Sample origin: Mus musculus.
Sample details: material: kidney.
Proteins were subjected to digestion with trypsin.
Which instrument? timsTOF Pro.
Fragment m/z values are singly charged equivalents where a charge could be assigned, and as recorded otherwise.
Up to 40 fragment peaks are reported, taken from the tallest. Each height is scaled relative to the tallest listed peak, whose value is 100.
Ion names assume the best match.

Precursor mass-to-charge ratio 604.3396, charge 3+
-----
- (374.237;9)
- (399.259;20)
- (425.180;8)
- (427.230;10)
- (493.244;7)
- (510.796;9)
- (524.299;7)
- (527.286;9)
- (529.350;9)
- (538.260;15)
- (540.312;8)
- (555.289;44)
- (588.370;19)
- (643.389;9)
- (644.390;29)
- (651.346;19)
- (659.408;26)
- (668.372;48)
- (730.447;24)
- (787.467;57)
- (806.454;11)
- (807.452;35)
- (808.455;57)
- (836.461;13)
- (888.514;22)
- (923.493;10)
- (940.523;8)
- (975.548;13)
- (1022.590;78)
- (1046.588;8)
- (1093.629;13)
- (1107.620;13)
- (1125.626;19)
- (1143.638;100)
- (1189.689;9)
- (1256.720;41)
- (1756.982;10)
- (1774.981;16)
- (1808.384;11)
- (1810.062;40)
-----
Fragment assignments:
* 1143.638 = y12
* 787.467 = y8
* 668.372 = b7
* 555.289 = b6
* 1256.720 = y13
* 659.408 = y6
* 730.447 = y7
* 888.514 = y9
* 588.370 = y5
* 1125.626 = y12-H2O
* 651.346 = b7-NH3
* 538.260 = b6-NH3
* 975.548 = y10
* 836.461 = b9
* 806.454 = y16 2+
* 923.493 = b10
* 427.230 = int AQNI
* 374.237 = y4
* 425.180 = b5-NH3
* 1046.588 = y11
Top candidate: GAAQNIIPASTGAAK[hydroxyisobutyryl]AVGK, very likely, 90%
Share of listed intensity explained: 57%
Residues whose order the peaks leave open: G1-A3, Q4-I6, A16-K19